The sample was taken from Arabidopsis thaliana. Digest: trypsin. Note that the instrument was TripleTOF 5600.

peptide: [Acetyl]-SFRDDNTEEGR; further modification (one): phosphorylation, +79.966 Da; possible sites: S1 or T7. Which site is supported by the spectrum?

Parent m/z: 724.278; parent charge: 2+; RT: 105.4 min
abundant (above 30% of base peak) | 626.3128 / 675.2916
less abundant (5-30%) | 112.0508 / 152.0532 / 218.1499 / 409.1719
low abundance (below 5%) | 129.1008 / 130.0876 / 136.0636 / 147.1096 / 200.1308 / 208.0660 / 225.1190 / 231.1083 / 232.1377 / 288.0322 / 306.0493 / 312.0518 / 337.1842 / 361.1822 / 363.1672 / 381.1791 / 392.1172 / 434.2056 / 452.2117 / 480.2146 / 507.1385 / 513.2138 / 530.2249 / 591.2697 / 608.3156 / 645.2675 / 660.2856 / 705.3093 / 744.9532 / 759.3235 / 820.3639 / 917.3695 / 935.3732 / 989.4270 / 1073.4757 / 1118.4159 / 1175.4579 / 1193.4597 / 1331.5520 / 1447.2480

A modification at S1 accounts for y5 at 591.2697, y6 at 705.3093 and y8 at 935.3732, whereas one at T7 does not. The answer is S1, corresponding to [Acetyl]-S[Phospho]FRDDNTEEGR.

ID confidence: very high, 99%
Peak assignments:
precursor-H3PO4++	675.2916
y8	935.3732
y6	705.3093
b5-H3PO4	645.2675
b9-H3PO4	1118.4159
y2	232.1377
y8-H2O	917.3695
y3	361.1822
b10-H3PO4	1175.4579
y9-H2O	1073.4757
b4-H3PO4	530.2249
y5	591.2697